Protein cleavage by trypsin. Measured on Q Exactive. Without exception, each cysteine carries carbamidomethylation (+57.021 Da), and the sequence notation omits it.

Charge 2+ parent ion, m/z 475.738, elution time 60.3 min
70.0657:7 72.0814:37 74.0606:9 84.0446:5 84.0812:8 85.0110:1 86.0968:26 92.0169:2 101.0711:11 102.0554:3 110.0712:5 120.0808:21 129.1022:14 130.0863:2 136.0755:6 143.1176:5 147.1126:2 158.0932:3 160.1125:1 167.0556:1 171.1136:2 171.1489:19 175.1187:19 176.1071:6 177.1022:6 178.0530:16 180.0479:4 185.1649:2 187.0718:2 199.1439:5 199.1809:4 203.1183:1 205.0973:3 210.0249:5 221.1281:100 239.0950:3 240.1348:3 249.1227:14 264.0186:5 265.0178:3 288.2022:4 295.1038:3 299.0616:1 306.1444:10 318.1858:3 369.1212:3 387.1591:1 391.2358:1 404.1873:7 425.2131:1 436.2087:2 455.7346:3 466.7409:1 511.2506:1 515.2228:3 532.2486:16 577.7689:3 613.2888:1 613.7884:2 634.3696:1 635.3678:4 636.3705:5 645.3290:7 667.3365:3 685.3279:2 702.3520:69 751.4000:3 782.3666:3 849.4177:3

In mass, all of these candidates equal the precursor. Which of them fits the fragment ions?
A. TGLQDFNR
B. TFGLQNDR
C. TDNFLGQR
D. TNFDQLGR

B: TFGLQNDR. b and y ions with a match: 3 for A, 9 for B, 3 for C and 3 for D.

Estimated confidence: 99%
Peak labels: {"y_1": 175.1187, "y_3": 404.1873, "y_4": 532.2486, "y_5": 645.3290, "y_6": 702.3520, "y_7": 849.4177, "y_7 2+": 425.2131, "b_2": 249.1227, "b_3": 306.1444, "y_1-NH3": 158.0932, "y_3-NH3": 387.1591, "y_4-NH3": 515.2228, "y_6-NH3": 685.3279, "a_1": 74.0606, "a_2": 221.1281, "internal GL-CO": 143.1176, "internal GL": 171.1136, "internal FG-CO": 177.1022, "internal FG": 205.0973, "imm. Q-NH3": 84.0446, "imm. L/I": 86.0968, "imm. Q": 101.0711, "imm. F": 120.0808}